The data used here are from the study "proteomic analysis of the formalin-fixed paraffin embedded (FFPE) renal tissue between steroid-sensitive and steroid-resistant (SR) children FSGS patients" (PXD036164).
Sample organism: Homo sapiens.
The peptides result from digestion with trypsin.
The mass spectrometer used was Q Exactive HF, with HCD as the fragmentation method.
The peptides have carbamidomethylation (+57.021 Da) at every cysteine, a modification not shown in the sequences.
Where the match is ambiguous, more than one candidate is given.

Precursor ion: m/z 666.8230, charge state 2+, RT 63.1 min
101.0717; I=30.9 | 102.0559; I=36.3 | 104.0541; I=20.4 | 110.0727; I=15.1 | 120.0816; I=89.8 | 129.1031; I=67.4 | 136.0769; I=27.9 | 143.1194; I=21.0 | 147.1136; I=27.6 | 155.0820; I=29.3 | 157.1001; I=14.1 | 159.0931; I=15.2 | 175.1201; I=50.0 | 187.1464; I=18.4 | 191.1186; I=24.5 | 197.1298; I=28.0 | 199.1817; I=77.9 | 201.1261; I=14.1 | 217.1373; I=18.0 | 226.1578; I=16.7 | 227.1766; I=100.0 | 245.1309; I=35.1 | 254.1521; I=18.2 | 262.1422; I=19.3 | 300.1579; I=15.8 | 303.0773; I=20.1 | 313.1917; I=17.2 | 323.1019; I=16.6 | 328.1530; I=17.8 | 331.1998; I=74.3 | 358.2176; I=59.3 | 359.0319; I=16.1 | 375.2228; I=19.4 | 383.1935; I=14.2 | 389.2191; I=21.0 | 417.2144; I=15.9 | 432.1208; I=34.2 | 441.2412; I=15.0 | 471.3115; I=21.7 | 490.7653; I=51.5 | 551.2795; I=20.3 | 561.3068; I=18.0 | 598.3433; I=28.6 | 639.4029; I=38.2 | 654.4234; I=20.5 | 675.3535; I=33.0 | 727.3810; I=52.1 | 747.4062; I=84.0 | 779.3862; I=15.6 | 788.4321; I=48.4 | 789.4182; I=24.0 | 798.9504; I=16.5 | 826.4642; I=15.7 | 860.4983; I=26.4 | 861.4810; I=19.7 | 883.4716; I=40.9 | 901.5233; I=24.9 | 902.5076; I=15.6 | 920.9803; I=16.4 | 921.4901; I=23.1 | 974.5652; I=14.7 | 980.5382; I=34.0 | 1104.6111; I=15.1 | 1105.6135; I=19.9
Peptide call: [Formyl]-CNEIINWLDK
ID confidence: 40%
Could also be: none close
Peak identities: immonium E = 102.0559, y1-H2O = 129.1031, y1 = 147.1136, immonium W = 159.0931, y2 = 262.1422, b2 = 303.0773, y3 = 375.2228, b3 = 432.1208, y4 = 561.3068, y5 = 675.3535, y6 = 788.4321, y7 = 901.5233